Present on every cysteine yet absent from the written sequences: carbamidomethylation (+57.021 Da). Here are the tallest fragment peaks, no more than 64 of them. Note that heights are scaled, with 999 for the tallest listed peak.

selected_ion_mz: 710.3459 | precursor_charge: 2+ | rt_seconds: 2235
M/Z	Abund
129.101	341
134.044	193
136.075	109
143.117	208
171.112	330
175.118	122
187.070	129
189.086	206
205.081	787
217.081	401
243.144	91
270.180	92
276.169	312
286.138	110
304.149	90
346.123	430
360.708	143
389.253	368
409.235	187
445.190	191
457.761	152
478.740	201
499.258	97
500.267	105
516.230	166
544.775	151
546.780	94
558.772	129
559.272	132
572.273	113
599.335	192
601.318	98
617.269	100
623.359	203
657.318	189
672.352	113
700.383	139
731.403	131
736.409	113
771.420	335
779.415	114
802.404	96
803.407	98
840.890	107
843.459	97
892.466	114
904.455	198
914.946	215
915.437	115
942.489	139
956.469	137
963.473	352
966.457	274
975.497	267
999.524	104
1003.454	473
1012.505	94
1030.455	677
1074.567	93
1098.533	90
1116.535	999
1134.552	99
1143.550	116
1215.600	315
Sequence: SEEVATKEELVAD, very strong
Modifications: none; Formula: C59H98N14O26; Calculated mass: 1418.6777 Da; Precursor mass error: -0.3 ppm; Matched intensity: 47%; Bond coverage: 9 of 12; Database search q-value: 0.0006; Protein: Neurofilament medium polypeptide (NEFM, P07197); Location: 592-604; Protein's organism: Homo sapiens; Order taken from the database: S1-E2, K7-E9
Peak labels: 134.044 is y_1, 143.117 is VA-CO internal, 171.112 is VA internal, 187.070 is y_2-H2O, 189.086 is a_2, 205.081 is y_2, 217.081 is b_2, 286.138 is y_3-H2O, 304.149 is y_3, 346.123 is b_3, 445.190 is b_4, 500.267 is KEEL internal, 516.230 is b_5, 558.772 is b_10++, 559.272 is b_10++ isotope, 617.269 is b_6, 803.407 is y_7, 904.455 is y_8, 975.497 is y_9, 1003.454 is b_9, 1074.567 is y_10, 1098.533 is b_10-H2O, 1116.535 is b_10, 1215.600 is b_11

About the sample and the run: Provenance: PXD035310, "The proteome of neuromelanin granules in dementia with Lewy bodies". The sample was taken from Homo sapiens. Exploratory study of the proteome of neuromelanin granules and the surrounding substantia nigra tissue, isolated by laser microdissection from post-mortem brains of dementia with Lewy bodies cases and healthy controls. Global label-free data-dependent proteomics was validated by targeted parallel reaction monitoring. Peptides were produced with trypsin as the protease. MS instrument: Orbitrap Fusion Lumos | fragmentation: HCD.